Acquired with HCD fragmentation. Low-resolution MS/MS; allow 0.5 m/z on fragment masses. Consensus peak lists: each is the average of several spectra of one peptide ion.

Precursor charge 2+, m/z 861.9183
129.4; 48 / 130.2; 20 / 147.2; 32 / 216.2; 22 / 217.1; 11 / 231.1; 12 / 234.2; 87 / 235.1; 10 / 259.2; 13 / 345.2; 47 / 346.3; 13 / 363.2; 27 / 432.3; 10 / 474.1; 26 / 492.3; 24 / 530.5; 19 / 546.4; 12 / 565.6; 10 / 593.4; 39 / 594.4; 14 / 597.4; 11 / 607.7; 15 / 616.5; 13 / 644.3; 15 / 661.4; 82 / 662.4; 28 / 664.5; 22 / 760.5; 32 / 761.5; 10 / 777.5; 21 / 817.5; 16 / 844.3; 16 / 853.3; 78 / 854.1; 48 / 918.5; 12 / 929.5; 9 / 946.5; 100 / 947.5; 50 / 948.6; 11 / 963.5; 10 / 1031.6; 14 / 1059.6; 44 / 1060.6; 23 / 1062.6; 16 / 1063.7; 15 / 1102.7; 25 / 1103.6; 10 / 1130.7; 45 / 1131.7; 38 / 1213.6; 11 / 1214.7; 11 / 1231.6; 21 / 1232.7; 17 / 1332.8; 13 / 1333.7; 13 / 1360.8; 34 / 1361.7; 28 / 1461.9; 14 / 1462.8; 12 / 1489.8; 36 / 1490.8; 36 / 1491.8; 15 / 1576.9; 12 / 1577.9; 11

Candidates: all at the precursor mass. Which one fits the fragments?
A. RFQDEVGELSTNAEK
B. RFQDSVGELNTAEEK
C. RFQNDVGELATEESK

Choice C (RFQNDVGELATEESK). Matched fragment ions of the b and y series: 4 for A, 3 for B and 25 for C.

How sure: 0.99
Assigned peaks:
147.2  y1
234.2  y2
363.2  y3
492.3  y4
593.4  y5
664.5  y6
777.5  y7
963.5  y9
1062.6  y10
432.3  b3
546.4  b4
661.4  b5
760.5  b6
817.5  b7
946.5  b8
1059.6  b9
530.5  b9^2+
1130.7  b10
1231.6  b11
616.5  b11^2+
1360.8  b12
1489.8  b13
1576.9  b14
130.2  y1-NH3
216.2  y2-H2O
345.2  y3-H2O
644.3  b5-NH3
929.5  b8-NH3
1213.6  b11-H2O
918.5  a8
1102.7  a10
1332.8  a12
853.3  prec-H2O^2+
594.4  y5 M+1
662.4  b5 M+1
761.5  b6 M+1
947.5  b8 M+1
1060.6  b9 M+1
1131.7  b10 M+1
1232.7  b11 M+1
1361.7  b12 M+1
1490.8  b13 M+1
1577.9  b14 M+1